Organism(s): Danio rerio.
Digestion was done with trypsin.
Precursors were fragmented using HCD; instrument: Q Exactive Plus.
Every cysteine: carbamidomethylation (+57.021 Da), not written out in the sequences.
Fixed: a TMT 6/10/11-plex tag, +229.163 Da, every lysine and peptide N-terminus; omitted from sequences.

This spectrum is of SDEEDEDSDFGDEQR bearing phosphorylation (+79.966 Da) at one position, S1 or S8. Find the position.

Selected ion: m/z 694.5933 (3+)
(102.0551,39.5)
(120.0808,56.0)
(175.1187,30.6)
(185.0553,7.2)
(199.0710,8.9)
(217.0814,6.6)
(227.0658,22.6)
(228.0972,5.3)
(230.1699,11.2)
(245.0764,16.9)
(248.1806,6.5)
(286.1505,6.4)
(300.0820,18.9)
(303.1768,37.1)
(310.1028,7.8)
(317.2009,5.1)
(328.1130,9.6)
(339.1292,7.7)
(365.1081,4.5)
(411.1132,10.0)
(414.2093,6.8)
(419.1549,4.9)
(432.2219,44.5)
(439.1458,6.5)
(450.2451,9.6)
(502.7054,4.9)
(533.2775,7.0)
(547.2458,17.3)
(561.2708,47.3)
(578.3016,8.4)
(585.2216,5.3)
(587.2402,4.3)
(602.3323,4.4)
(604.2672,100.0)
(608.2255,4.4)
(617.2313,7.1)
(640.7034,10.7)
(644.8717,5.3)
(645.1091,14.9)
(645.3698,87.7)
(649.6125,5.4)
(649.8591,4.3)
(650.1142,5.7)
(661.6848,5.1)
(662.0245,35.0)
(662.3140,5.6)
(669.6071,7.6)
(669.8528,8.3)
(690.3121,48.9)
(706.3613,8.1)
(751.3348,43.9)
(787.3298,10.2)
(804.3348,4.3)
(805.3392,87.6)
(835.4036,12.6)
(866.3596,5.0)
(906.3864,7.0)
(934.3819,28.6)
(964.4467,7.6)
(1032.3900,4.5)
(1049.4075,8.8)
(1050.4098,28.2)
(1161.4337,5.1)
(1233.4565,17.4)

The fragment evidence, b3 at 561.2708, b4 at 690.3121 and b5 at 805.3392, agrees with S8 but not with S1. The site is S8: SDEEDEDS[Phospho]DFGDEQR.

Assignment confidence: 0.99
Fragment matches: 604.2672 [y5], 805.3392 [b5], 120.0808 [immonium F], 690.3121 [b4], 561.2708 [b3], 751.3348 [y6], 102.0551 [immonium E], 303.1768 [y2], 175.1187 [y1], 934.3819 [b6], 1050.4098 [y9-98], 227.0658 [internal DE-18], 1233.4565 [b9-98], 547.2458 [y4], 245.0764 [internal DE], 230.1699 [whole tag], 787.3298 [b5-18], 1049.4075 [b7], 533.2775 [a3], 906.3864 [a6], 414.2093 [y3-18], 217.0814 [internal DE-28], 286.1505 [y2-17], 662.3140 [a4], 317.2009 [b1], 866.3596 [y7], 587.2402 [y5-17]